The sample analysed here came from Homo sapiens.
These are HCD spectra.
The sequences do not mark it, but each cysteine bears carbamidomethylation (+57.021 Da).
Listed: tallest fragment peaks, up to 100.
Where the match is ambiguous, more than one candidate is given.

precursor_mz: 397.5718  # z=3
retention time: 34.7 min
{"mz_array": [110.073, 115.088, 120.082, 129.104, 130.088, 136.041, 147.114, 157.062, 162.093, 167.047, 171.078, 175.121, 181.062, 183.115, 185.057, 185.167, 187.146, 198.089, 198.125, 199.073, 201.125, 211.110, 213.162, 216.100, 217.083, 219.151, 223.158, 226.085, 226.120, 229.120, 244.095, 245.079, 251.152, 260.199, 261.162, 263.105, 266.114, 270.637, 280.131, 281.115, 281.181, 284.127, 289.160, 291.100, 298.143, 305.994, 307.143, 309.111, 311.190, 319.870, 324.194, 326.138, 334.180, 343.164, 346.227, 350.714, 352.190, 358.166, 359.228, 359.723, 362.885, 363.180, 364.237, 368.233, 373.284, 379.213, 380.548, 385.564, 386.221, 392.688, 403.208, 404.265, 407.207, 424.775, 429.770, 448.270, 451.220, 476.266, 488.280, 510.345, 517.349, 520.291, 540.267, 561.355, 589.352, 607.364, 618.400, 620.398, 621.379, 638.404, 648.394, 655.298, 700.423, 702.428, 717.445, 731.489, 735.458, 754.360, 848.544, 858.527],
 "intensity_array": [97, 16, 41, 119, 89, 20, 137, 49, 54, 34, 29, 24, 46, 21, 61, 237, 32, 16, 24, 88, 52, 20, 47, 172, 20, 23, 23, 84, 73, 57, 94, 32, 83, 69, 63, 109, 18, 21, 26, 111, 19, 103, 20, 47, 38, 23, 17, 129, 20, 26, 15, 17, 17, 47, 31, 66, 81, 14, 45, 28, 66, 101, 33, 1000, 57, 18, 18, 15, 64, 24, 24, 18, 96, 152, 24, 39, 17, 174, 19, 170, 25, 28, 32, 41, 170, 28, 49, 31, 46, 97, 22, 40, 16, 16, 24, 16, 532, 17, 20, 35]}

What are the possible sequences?
NEVIPQHLLK
Certainty: secure, 99%

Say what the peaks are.
imm. H 110.073
y1-H2O+ 129.104
y1-NH3+ 130.088
y1+ 147.114
int. VI-CO 185.167
y3++ 187.146
int. PQ-CO 198.125
int. EV-CO 201.125
int. EV-H2O 211.110
int. VI 213.162
a2+ 216.100
int. HL-CO 223.158
b2-H2O+ 226.085
int. PQ 226.120
int. EV 229.120
b2+ 244.095
int. HL 251.152
y2+ 260.199
y5-NH3++ 311.190
b3-NH3+ 326.138
b3+ 343.164
y6-NH3++ 359.723
int. PQH 363.180
int. HLL 364.237
y6++ 368.233
y3+ 373.284
int. QHL 379.213
y7++ 424.775
int. IPQH 476.266
y4+ 510.345
int. PQHLL 589.352
y5-NH3+ 621.379
y5+ 638.404
y6+ 735.458
y7+ 848.544

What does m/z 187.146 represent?
The signal at m/z 187.146 is annotated y3++: the last 3 residues (LLK), charge 2+.

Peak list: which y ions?
y1, y2, y3, y4, y5, y6 and y7.

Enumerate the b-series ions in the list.
b2 and b3.

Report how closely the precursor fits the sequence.
Calculation gives m/z 397.5679, hence an error of +9.8 ppm.